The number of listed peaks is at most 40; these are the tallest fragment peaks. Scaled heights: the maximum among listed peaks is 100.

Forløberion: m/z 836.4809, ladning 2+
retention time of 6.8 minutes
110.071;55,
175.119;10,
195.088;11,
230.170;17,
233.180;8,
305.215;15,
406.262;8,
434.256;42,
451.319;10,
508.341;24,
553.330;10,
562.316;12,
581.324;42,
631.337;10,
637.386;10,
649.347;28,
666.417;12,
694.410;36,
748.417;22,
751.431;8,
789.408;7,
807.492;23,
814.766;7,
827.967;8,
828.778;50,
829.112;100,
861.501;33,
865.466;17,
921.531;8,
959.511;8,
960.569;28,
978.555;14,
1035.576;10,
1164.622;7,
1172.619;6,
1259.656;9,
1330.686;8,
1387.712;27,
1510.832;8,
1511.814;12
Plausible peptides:
#1 (+304.21)-EFILNNEGK(+304.21) 99%
Modified residues: a TMTpro tag on the N-terminus and a TMTpro tag on K9
Chemical formula: C63[13C]14H124N14[15N]4O22
Mass error: -1.0 ppm
Matched intensity: 39%
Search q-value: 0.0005
Measured neutral mass: 1670.947 Da
Order taken from the database: none
Matched peaks: {"451.319": "y1 +K(+304.21)", "508.341": "y2 +G", "637.386": "y3 +E", "751.431": "y4 +N", "865.466": "y5 +N", "978.555": "y6 +L", "434.256": "b1 +(+304.21)-E", "581.324": "b2 +F", "694.410": "b3 +I", "807.492": "b4 +L", "921.531": "b5 +N", "1035.576": "b6 +N", "1164.622": "b7 +E", "406.262": "a1", "553.330": "a2", "666.417": "a3", "827.967": "parent-NH3++", "305.215": "cleaved tag"}

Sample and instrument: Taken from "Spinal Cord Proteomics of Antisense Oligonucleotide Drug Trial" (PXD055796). This one is from Homo sapiens. Conditions of this sample: run type: fraction series; material: spinal cord tissue; extract: high-pH reversed-phase peptide fraction; fraction: 86. Enzymatic digestion was performed using trypsin. Precursors were fragmented using HCD; instrument: Orbitrap Astral.